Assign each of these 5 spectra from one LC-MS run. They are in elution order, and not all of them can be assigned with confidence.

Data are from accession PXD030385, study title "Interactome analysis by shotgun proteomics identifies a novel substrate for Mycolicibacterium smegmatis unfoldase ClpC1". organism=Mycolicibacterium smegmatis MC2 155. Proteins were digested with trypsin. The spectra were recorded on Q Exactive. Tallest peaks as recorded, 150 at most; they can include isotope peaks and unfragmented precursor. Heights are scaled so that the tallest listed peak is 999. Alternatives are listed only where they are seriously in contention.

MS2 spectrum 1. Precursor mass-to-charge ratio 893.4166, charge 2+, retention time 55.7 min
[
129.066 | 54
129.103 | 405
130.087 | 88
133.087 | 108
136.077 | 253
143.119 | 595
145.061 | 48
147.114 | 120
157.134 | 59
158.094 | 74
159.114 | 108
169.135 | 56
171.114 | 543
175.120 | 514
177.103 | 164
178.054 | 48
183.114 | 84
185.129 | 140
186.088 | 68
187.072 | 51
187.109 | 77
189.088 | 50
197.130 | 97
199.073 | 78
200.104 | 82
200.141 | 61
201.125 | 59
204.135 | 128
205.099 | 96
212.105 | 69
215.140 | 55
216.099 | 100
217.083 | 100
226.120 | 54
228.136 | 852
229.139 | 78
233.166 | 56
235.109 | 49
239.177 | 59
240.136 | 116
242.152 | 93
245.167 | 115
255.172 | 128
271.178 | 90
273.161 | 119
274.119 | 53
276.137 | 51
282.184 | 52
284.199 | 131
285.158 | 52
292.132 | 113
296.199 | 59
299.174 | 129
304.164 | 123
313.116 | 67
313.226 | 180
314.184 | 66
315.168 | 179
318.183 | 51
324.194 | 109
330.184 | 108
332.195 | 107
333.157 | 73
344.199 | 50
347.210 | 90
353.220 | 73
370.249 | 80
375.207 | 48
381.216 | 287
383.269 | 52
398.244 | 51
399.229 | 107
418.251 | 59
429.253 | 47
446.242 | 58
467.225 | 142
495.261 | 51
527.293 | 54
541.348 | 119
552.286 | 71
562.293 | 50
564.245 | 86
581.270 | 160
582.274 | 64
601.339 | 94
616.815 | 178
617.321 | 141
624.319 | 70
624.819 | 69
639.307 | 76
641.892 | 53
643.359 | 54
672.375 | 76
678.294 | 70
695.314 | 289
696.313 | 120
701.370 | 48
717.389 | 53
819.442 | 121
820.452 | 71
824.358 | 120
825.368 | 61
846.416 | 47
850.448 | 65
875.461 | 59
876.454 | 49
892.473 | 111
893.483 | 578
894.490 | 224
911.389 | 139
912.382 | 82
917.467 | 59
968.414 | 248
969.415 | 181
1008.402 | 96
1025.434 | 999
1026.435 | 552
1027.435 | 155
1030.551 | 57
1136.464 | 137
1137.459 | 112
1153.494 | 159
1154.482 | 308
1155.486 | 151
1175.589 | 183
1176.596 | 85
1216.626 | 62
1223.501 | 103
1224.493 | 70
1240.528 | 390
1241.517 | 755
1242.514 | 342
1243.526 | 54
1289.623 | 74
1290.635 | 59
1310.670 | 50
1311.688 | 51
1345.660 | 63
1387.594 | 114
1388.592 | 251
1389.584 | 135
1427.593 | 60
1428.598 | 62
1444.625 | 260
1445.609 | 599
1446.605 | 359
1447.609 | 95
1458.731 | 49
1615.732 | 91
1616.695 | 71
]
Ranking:
1. AVGLGFSQGGSENNYER selected as M+1 | 70%
Observed mass: 1784.819 Da (M+1 peak)
Fragment annotation:
136.077	Imm-Y
143.119	a2
145.061	internal GS
158.094	y1-NH3
171.114	b2
175.120	y1
177.103	internal GF-CO
186.088	internal QG
189.088	internal SE-CO
199.073	internal SE-H2O
200.141	a3
205.099	internal GF
216.099	internal SQ
217.083	internal SE
228.136	b3
229.139	b3 M+1
235.109	internal FS
274.119	internal GFS-H2O
292.132	internal GFS
304.164	y2
318.183	internal LGF
370.249	a5
375.207	internal GLGF
398.244	b5
467.225	y3
564.245	y4-NH3
581.270	y4
582.274	y4 M+1
678.294	y5-NH3
695.314	y5
696.313	y5 M+1
824.358	y6
825.368	y6 M+1
911.389	y7
968.414	y8
969.415	y8 M+1
1008.402	y9-NH3
1025.434	y9
1026.435	y9 M+1
1027.435	y9 M+2
1136.464	y10-NH3
1137.459	y10-NH3 M+1
1153.494	y10
1223.501	y11-NH3
1240.528	y11
1387.594	y12
1388.592	y12 M+1
1389.584	y12 M+2
1427.593	y13-NH3
1428.598	y13-NH3 M+1
1444.625	y13

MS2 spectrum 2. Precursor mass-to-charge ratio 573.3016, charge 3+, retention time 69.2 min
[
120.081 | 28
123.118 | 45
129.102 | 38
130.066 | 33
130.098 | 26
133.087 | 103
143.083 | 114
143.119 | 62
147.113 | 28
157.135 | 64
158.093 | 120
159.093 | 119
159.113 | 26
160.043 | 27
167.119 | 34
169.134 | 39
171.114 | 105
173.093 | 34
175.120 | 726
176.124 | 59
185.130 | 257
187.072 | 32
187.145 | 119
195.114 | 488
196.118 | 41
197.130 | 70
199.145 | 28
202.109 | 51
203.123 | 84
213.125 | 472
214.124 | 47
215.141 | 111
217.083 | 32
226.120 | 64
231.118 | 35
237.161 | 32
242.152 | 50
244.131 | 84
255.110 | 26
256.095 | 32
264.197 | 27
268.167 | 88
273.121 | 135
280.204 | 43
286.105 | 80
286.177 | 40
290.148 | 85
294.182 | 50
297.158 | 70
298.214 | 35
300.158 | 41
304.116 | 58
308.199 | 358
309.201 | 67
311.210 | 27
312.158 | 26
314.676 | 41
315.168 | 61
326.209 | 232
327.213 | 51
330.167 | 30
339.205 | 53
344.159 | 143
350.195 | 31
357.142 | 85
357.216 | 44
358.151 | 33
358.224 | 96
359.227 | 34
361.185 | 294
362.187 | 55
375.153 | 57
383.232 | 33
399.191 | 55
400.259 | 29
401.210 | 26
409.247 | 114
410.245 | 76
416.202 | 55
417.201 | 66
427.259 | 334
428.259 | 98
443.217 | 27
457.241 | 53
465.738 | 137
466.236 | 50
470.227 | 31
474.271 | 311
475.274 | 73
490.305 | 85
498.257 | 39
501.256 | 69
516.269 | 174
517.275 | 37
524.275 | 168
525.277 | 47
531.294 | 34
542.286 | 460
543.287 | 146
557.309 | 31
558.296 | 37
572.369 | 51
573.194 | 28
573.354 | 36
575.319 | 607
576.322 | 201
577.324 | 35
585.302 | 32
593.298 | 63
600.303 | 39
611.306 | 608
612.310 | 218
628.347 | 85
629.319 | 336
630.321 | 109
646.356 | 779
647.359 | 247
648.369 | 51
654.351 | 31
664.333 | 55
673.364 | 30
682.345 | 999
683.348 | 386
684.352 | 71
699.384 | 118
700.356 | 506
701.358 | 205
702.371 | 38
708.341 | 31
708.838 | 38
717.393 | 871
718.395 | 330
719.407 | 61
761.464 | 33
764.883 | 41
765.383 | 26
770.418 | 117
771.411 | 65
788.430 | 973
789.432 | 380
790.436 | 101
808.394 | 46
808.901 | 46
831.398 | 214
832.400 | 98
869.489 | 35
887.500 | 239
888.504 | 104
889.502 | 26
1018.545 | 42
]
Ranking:
1. (+26.02)-VSITDSAMVAAATLADR | 90%
PTMs: an acetaldehyde adduct on the N-terminus | Intensity explained: 84% | Bonds covered: 15 of 16 | From protein: ATP-dependent Clp protease ATP-binding subunit ClpC1 (clpC1, A0R574) | Observed mass: 1716.883 Da | Order not fixed by the main ion series: V1-S2
Fragment annotation:
143.083	internal AA
143.119	internal VA-CO
158.093	y1-NH3
171.114	internal VA
173.093	internal AT
175.120	y1
176.124	y1 M+1
185.130	a2
187.072	internal AD
187.145	internal IT-CO
195.114	b2-H2O
196.118	b2-H2O M+1
197.130	internal IT-H2O
203.123	internal MV-CO
213.125	b2
215.141	internal IT
217.083	internal TD
226.120	internal AAT-H2O
231.118	internal MV
242.152	internal VAA
244.131	internal AAT
268.167	internal ATL-H2O
273.121	y2-NH3
286.105	internal TDS-H2O
286.177	internal ATL
290.148	y2
298.214	a3
300.158	internal LAD
304.116	internal TDS
308.199	b3-H2O
309.201	b3-H2O M+1
312.158	internal ITD-H2O
314.676	y6-H2O²⁺
315.168	y6-NH3²⁺
326.209	b3
327.213	b3 M+1
330.167	internal ITD
344.159	y3-NH3
350.195	y7-H2O²⁺
357.216	internal AATL
361.185	y3
362.187	y3 M+1
375.153	internal TDSA
409.247	b4-H2O
417.201	internal SITD
427.259	b4
428.259	b4 M+1
457.241	y4-NH3
474.271	y4
475.274	y4 M+1
501.256	y10-NH3²⁺
524.275	b5-H2O
525.277	b5-H2O M+1
542.286	b5
543.287	b5 M+1
557.309	y5-H2O
558.296	y5-NH3
575.319	y5
576.322	y5 M+1
577.324	y5 M+2
611.306	b6-H2O
612.310	b6-H2O M+1
628.347	y6-H2O
629.319	b6
630.321	b6 M+1
646.356	y6
647.359	y6 M+1
682.345	b7-H2O
683.348	b7-H2O M+1
684.352	b7-H2O M+2
699.384	y7-H2O
700.356	b7
701.358	b7 M+1
717.393	y7
718.395	y7 M+1
770.418	y8-H2O
771.411	y8-NH3
788.430	y8
789.432	y8 M+1
790.436	y8 M+2
831.398	b8
832.400	b8 M+1
869.489	y9-H2O
887.500	y9
888.504	y9 M+1
889.502	y9 M+2
1018.545	y10

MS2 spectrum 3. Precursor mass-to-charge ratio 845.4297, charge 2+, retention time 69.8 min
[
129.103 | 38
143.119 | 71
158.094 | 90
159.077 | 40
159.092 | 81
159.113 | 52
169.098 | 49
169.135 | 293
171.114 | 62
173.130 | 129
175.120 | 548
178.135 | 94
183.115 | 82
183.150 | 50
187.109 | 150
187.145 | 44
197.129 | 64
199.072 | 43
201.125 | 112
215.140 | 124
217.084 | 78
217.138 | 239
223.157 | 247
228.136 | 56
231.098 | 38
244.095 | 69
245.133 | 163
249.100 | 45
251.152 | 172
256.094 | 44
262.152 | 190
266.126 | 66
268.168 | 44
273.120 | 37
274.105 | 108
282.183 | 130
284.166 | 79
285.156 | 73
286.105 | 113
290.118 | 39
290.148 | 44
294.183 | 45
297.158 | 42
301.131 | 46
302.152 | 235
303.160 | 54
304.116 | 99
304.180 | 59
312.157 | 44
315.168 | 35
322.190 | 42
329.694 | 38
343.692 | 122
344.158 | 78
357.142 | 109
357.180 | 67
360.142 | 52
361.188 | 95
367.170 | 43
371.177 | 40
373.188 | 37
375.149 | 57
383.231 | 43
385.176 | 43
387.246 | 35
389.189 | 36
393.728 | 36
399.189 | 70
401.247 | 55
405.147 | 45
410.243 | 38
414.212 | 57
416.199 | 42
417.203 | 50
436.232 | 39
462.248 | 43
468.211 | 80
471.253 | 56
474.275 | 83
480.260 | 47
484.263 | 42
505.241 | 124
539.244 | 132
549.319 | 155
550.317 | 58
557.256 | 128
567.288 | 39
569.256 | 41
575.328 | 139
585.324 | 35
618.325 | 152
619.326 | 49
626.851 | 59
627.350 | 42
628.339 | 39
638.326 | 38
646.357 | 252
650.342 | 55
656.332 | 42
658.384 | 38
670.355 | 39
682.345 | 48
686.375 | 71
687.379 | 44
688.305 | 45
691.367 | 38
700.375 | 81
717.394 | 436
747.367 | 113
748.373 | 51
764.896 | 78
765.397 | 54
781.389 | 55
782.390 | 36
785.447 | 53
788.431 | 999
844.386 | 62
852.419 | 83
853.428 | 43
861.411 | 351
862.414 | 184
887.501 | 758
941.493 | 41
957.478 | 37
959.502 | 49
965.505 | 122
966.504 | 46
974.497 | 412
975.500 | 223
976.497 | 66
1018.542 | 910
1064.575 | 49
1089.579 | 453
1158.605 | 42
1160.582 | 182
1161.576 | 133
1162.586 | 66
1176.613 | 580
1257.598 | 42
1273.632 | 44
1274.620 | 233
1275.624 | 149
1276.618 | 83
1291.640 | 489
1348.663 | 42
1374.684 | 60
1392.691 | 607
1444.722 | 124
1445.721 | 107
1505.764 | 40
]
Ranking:
1. LMGLNWLNEINESR selected as M+1 | 99%
PTMs: none | Intensity explained: 27% | Bonds covered: 11 of 13 | From protein: ABC transporter solute-binding protein (MSMEI_3196, I7GAV7) | Observed mass: 1688.845 Da (M+1 peak) | Order not fixed by the main ion series: L1-M2, N11-E12
Fragment annotation:
158.094	y1-NH3
159.092	Imm-W
175.120	y1
217.138	a2
245.133	b2
262.152	y2
285.156	internal GLN
302.152	b3
357.180	internal LNE
373.188	y3-H2O
416.199	internal MGLN
505.241	y4
618.325	y5
619.326	y5 M+1
747.367	y6
748.373	y6 M+1
861.411	y7
862.414	y7 M+1
957.478	y8-NH3
974.497	y8
975.500	y8 M+1
976.497	y8 M+2
1160.582	y9
1161.576	y9 M+1
1162.586	y9 M+2
1257.598	y10-NH3
1274.620	y10
1275.624	y10 M+1
1276.618	y10 M+2
1444.722	y12
1445.721	y12 M+1

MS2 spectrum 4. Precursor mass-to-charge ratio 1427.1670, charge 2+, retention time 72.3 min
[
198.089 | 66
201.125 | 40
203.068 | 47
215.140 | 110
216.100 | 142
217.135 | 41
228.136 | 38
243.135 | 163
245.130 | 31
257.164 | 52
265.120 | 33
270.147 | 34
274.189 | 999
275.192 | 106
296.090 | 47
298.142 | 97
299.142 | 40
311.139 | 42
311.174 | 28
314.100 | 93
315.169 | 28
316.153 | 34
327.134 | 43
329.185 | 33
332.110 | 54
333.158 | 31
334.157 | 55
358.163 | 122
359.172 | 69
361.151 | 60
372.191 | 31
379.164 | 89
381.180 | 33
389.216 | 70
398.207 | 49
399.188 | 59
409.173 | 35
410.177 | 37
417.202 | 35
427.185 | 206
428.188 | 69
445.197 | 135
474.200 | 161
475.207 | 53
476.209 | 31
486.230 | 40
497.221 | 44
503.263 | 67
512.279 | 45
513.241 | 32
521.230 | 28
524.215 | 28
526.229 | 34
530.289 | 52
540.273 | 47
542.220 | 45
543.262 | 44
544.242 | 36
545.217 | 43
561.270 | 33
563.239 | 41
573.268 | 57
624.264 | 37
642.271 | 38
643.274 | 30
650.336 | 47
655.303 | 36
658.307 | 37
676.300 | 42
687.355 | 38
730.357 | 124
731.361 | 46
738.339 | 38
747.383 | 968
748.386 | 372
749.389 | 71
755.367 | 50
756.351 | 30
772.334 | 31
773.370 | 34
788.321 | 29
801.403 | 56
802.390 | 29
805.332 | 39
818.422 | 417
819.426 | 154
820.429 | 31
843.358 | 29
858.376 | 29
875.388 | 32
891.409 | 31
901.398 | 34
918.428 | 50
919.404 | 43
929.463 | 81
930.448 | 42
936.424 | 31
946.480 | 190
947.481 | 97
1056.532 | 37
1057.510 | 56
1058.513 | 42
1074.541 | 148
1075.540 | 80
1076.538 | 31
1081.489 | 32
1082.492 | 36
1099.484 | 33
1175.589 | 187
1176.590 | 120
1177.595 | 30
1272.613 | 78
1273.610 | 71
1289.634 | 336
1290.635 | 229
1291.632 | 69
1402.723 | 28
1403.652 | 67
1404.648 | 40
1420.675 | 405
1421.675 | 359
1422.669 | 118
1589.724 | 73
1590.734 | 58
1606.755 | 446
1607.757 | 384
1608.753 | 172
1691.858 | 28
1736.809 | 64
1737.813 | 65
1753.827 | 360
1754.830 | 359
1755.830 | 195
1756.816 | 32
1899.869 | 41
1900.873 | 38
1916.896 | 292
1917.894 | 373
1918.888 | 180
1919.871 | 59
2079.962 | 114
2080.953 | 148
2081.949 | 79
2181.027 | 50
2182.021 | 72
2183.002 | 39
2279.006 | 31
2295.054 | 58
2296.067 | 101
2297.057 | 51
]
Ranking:
1. LEDSINTYYFWMNTQQAPFNDVR selected as M+1 | 99%
PTMs: none | Intensity explained: 89% | Bonds covered: 20 of 22 | From protein: Extracellular solute-binding protein, family protein 5, putative (MSMEG_0643, A0QQ65) | Observed mass: 2852.319 Da (M+1 peak) | Order not fixed by the main ion series: L1-E2, V22-R23
Fragment annotation:
198.089	internal NT-H2O
201.125	internal SI
203.068	internal DS
215.140	a2
216.100	internal NT
217.135	internal PF-CO
228.136	internal IN
243.135	b2
245.130	internal PF
257.164	y2-NH3
265.120	internal TY
274.189	y2
275.192	y2 M+1
298.142	internal DSI-H2O
299.142	internal YY-CO
311.139	internal YF
311.174	internal INT-H2O
314.100	internal EDS-H2O
315.169	internal SIN
316.153	internal DSI
327.134	internal YY
329.185	internal INT
332.110	internal EDS
334.157	internal FW
358.163	b3
359.172	internal PFN
361.151	internal NTY-H2O
372.191	y3-NH3
379.164	internal NTY
389.216	y3
410.177	internal TYY-H2O
417.202	a4
427.185	b4-H2O
428.188	internal TYY
445.197	b4
474.200	internal PFND
475.207	internal PFND M+1
476.209	internal PFND M+2
486.230	y4-NH3
497.221	internal YFW
503.263	y4
540.273	b5-H2O
573.268	internal PFNDV
650.336	y5
655.303	b6-NH3
730.357	y6-NH3
731.361	y6-NH3 M+1
747.383	y6
748.386	y6 M+1
749.389	y6 M+2
755.367	b7-H2O
756.351	b7-NH3
773.370	b7
801.403	y7-NH3
818.422	y7
819.426	y7 M+1
820.429	y7 M+2
918.428	b8-H2O
919.404	b8-NH3
929.463	y8-NH3
946.480	y8
947.481	y8 M+1
1056.532	y9-H2O
1057.510	y9-NH3
1058.513	y9-NH3 M+1
1074.541	y9
1075.540	y9 M+1
1076.538	y9 M+2
1081.489	b9-H2O
1082.492	y17-NH3²⁺
1175.589	y10
1176.590	y10 M+1
1177.595	y10 M+2
1272.613	y11-NH3
1273.610	y11-NH3 M+1
1289.634	y11
1290.635	y11 M+1
1291.632	y11 M+2
1403.652	y12-NH3
1404.648	y12-NH3 M+1
1420.675	y12
1421.675	y12 M+1
1422.669	y12 M+2
1589.724	y13-NH3
1590.734	y13-NH3 M+1
1606.755	y13
1607.757	y13 M+1
1608.753	y13 M+2
1736.809	y14-NH3
1737.813	y14-NH3 M+1
1753.827	y14
1754.830	y14 M+1
1755.830	y14 M+2
1899.869	y15-NH3
1900.873	y15-NH3 M+1
1916.896	y15
1917.894	y15 M+1
1918.888	y15 M+2
2079.962	y16
2080.953	y16 M+1
2081.949	y16 M+2
2181.027	y17
2182.021	y17 M+1
2295.054	y18
2296.067	y18 M+1
2297.057	y18 M+2

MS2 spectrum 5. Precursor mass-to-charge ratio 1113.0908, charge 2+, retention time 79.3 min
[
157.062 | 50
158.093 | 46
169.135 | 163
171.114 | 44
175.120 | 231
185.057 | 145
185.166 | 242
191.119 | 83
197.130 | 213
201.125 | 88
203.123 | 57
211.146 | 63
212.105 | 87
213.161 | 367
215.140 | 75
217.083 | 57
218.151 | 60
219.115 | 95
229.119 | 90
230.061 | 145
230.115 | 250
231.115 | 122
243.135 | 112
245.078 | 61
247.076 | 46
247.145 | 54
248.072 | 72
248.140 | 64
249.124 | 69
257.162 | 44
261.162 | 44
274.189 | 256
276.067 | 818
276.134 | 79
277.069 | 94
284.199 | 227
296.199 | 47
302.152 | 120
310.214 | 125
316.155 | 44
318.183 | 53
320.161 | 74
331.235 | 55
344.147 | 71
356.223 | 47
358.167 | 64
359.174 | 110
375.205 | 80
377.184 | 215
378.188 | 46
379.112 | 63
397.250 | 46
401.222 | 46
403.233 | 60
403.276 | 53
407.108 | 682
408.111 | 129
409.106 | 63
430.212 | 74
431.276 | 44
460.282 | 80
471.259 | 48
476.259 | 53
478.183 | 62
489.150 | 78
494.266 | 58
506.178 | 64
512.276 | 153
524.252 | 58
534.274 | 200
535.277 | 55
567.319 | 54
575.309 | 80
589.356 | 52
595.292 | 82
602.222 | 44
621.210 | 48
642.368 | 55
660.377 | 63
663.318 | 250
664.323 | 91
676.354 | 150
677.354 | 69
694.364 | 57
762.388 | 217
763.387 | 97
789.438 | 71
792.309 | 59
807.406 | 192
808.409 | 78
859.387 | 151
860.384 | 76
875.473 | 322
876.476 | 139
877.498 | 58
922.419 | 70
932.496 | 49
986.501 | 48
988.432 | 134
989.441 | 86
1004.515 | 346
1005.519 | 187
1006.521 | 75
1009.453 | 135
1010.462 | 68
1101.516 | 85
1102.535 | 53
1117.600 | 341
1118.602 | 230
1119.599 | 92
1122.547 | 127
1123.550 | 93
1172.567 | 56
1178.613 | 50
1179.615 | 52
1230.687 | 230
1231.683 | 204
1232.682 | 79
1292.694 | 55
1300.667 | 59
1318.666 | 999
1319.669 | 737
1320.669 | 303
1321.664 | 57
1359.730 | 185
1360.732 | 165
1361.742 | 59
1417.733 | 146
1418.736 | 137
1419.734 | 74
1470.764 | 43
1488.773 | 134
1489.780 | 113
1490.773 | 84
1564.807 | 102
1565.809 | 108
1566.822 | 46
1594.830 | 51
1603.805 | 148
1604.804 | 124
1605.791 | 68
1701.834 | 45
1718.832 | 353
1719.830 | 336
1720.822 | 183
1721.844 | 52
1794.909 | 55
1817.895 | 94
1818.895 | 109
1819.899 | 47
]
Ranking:
1. LVAFTQFVPVLSDMTDELAK selected as M+1 | 99%
PTMs: none | Intensity explained: 33% | Bonds covered: 14 of 19 | From protein: ABC transporter solute-binding protein (MSMEI_3196, I7GAV7) | Observed mass: 2224.167 Da (M+1 peak) | Order not fixed by the main ion series: L1-V2, F4-Q6, P9-V10, A19-K20
Fragment annotation:
185.166	a2
201.125	y2-NH3
213.161	b2
218.151	y2
284.199	b3
296.199	internal VPV
302.152	internal AFT-H2O
310.214	internal PVL
316.155	internal LSD
318.183	internal VAF
320.161	internal AFT
331.235	y3
359.174	internal FTQ-H2O
375.205	internal QFV
377.184	internal FTQ
378.188	internal FTQ M+1
397.250	internal PVLS
460.282	y4
512.276	internal PVLSD
524.252	internal FTQF
575.309	y5
642.368	b6-H2O
660.377	b6
676.354	y6
677.354	y6 M+1
789.438	b7-H2O
807.406	y7
808.409	y7 M+1
922.419	y8
1009.453	y9
1010.462	y9 M+1
1122.547	y10
1123.550	y10 M+1
1300.667	y12-H2O
1318.666	y12
1319.669	y12 M+1
1320.669	y12 M+2
1321.664	y12 M+3
1417.733	y13
1418.736	y13 M+1
1419.734	y13 M+2
1564.807	y14
1565.809	y14 M+1
1566.822	y14 M+2